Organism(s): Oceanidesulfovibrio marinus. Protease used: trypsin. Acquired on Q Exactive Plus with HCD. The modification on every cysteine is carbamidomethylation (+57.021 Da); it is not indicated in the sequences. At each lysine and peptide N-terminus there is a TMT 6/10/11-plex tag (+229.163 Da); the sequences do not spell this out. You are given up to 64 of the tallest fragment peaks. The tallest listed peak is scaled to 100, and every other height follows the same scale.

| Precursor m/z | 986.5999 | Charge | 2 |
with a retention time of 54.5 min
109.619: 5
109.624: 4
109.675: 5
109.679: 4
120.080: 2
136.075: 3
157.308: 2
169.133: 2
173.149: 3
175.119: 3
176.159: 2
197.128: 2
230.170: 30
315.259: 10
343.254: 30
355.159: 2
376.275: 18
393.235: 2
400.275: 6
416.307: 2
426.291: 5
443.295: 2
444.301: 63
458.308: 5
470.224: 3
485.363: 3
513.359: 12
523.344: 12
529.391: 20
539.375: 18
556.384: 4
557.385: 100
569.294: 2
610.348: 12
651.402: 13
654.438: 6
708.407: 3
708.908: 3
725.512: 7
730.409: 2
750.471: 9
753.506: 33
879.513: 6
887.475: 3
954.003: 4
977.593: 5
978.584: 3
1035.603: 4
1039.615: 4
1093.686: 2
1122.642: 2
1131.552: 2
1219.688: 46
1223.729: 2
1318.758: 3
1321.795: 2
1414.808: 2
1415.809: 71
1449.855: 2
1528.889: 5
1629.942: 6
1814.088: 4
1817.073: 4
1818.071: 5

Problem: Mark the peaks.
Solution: 376.28 (y_1), 523.34 (y_2), 651.40 (y_3), 750.47 (y_4), 879.51 (y_5), 978.58 (y_6), 1035.60 (y_7), 1122.64 (y_8), 1219.69 (y_9), 610.35 (y_9²⁺), 1318.76 (y_10), 1415.81 (y_11), 708.41 (y_11²⁺), 1528.89 (y_12), 1629.94 (y_13), 343.25 (b_1), 444.30 (b_2), 557.39 (b_3), 654.44 (b_4), 753.51 (b_5), 1093.69 (b_9), 1321.80 (b_11), 1449.86 (b_12), 426.29 (b_2-H2O), 539.38 (b_3-H2O), 315.26 (a_1), 416.31 (a_2), 529.39 (a_3), 725.51 (a_5), 977.59 (prec-H2O²⁺), 169.13 (PV-CO internal), 197.13 (PV internal), 470.22 (PSGVE internal), 569.29 (PSGVEV internal), 120.08 (imm(F)), 230.17 (cleaved tag), 708.91 (y_11²⁺ 13C)

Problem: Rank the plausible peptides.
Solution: {"LTIPVPSGVEVQFK": 0.99}